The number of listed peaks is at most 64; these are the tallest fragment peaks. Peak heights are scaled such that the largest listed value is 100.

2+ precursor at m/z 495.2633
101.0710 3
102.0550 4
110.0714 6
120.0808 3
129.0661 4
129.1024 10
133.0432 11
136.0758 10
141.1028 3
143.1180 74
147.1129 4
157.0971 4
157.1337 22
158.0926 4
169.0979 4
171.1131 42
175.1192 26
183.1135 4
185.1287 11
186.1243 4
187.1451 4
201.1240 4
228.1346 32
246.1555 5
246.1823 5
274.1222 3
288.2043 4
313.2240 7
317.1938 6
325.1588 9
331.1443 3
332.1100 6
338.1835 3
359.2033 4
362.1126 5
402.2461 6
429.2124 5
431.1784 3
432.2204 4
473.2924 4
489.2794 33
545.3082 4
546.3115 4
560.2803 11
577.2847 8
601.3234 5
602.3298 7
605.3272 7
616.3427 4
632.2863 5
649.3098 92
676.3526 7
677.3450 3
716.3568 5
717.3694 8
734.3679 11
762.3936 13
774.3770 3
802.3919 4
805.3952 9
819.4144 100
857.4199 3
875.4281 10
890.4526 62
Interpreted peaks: 819.4144 (y7) | 649.3098 (y5) | 143.1180 (a2) | 890.4526 (y8) | 171.1131 (b2) | 489.2794 (y4) | 228.1346 (b3) | 175.1192 (y1) | 762.3936 (y6) | 133.0432 (C(cam) immonium) | 325.1588 (y5(2+)) | 402.2461 (y3) | 632.2863 (y5-17) | 362.1126 (int C[Carbamidomethyl]SN) | 158.0926 (y1-17) | 129.0661 (int AG) | 802.3919 (y7-17) | 288.2043 (y2) | 331.1443 (int GLC[Carbamidomethyl]) | 274.1222 (int LC[Carbamidomethyl]) | 101.0710 (int AG-28)
Suggested sequence: VAGLC[Carbamidomethyl]SNIR, probability 0.99
Mods: carbamidomethylation on C5 | Chemical formula: C40H72N14O13S | Precursor mass error: -0.4 ppm | Bonds covered: 8 of 8 | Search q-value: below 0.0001 | Observed mass: 988.512 Da | Residues the ladder does not order: none

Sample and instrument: Sampled organism(s): Homo sapiens. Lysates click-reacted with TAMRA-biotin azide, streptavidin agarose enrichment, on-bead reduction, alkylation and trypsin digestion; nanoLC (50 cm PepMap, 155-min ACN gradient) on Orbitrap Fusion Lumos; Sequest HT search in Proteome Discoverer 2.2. Experimental condition: strain: OSU-CLL; material: cells; treatment: alkyne-tagged analog 19; time: 2 h; extract: click-chemistry biotin azide streptavidin pull-down, tryptic digest. The protease used was trypsin. The spectra come from Orbitrap Fusion Lumos, and fragmentation was by HCD.